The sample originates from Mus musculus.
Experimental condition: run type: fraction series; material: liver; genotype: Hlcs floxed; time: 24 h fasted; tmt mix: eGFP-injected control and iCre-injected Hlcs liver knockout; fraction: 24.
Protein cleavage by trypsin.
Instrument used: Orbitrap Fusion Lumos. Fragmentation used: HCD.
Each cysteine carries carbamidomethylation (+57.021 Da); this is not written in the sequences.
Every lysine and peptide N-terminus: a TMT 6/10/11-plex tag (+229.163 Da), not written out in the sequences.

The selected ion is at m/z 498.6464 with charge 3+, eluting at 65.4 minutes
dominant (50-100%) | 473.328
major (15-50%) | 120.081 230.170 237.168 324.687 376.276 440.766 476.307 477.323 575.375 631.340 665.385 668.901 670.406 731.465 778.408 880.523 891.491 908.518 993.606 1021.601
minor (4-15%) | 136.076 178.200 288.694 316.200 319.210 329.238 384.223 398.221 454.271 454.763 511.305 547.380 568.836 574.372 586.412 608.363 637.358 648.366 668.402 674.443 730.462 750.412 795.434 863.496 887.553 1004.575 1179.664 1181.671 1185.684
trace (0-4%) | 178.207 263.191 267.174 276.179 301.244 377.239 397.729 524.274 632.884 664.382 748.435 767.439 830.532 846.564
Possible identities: {"FRDFLLPK": "99%"}
Chemical formula: C67[13C]8H118N14[15N]2O15
Neutral mass: 1492.917 Da
Fragment annotation: 120.081 = immonium F, 230.170 = tag ion, 237.168 = y2++, 267.174 = b2++, 324.687 = b3++, 376.276 = y1, 377.239 = b1, 398.221 = b4++, 454.763 = b5++, 473.328 = y2, 511.305 = b6++, 586.412 = y3, 631.340 = b3-NH3, 648.366 = b3, 767.439 = a4, 778.408 = b4-NH3, 795.434 = b4, 846.564 = y5, 880.523 = a5, 891.491 = b5-NH3, 908.518 = b5, 993.606 = a6, 1004.575 = b6-NH3, 1021.601 = b6
Another precursor seems to contribute: VFVVGVGMTK (3+), giving 476.307 = b2, 477.323 = y2, 575.375 = b3, 608.363 = y3, 665.385 = y4, 674.443 = b4, 731.465 = b5, 830.532 = b6, 887.553 = b7